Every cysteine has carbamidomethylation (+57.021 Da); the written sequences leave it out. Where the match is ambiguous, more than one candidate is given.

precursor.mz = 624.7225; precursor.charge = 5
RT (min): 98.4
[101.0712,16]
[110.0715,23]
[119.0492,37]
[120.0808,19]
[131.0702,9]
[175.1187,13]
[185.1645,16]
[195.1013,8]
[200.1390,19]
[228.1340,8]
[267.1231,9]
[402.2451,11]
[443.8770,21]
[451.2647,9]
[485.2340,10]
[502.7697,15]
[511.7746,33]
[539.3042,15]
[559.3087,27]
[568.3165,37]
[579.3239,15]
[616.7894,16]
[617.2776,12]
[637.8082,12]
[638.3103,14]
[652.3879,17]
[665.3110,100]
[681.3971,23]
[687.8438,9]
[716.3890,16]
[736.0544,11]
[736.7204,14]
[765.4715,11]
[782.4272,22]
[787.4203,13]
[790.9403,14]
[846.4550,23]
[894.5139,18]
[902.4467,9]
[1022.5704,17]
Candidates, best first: {"RTTPLQTHSIIISDQVPSDQDAHQYLR": "confident, 99%"}
Modified residues: none; Chemical formula: C134H215N41O45; Calculated mass: 3118.5796 Da; Error: -1.1 ppm; Explained intensity: 62%; Bonds covered: 13 of 26; Source protein: Testis-specific Y-encoded-like protein 1 (TSPYL1, Q9H0U9); Protein positions: 9-35; Observed mass: 3118.576 Da; Order taken from the database: R1-S9, S13-D14, S18-Q20, Y25-L26
Annotation:
101.0712: immonium Q
110.0715: immonium H
175.1187: y1
200.1390: int QV-28
228.1340: int QV
443.8770: y11(3+)
451.2647: y3
502.7697: b9-18(2+)
511.7746: b9(2+)
559.3087: b10-18(2+)
568.3165: b10(2+)
579.3239: y4
616.7894: y10(2+)
665.3110: y11(2+)
681.3971: b12(2+)
716.3890: y5
782.4272: b14(2+)
787.4203: y6
846.4550: b15(2+)
902.4467: y7

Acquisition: In terms of species, the sample is from Homo sapiens. Conditions of this sample: material: cultured cells; method: SILAC triplex (light, medium, heavy), Q Exactive HCD DDA; mixed cell types: embryonic stem cells, embryonic stem cell-derived MSC, bone marrow-derived MSC; extract: nuclear protein fraction; fraction: 7. Peptides were produced with trypsin as the protease. Fragmentation was carried out by HCD.